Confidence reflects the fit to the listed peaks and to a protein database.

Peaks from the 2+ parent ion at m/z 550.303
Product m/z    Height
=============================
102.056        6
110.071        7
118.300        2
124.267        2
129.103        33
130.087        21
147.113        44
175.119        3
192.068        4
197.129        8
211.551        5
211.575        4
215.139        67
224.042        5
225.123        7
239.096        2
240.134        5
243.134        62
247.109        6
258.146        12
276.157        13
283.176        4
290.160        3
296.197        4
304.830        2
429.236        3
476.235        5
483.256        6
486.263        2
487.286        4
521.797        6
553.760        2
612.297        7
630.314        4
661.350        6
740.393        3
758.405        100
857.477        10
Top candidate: EIVPGKAEEK
Estimated confidence: 99%
Lower-ranked matches: n/a
PTMs: none | Formula: C48H82N12O17 | Explained intensity: 85% | Bond coverage: 6 of 9 | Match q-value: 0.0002 | From protein: UPF0223 protein YktA (yktA, Q45497) | Order not fixed by the main ion series: E1-I2, G5-K6, A7-E8
Peak labels:
- 147.113: y1+
- 276.157: y2+
- 476.235: y4+
- 661.350: y6+
- 758.405: y7+
- 857.477: y8+
- 429.236: y8++
- 243.134: b2+
- 129.103: y1-H2O+
- 130.087: y1-NH3+
- 258.146: y2-H2O+
- 740.393: y7-H2O+
- 225.123: b2-H2O+
- 102.056: a1+
- 215.139: a2+
- 197.129: int. VP
- 283.176: int. PGK
- 483.256: int. PGKAE
- 612.297: int. PGKAEE

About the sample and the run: Source species: Bacillus subtilis subsp. subtilis str. 168. Sample conditions: strain: 168. The enzyme used for digestion was trypsin. Data were collected on Q Exactive.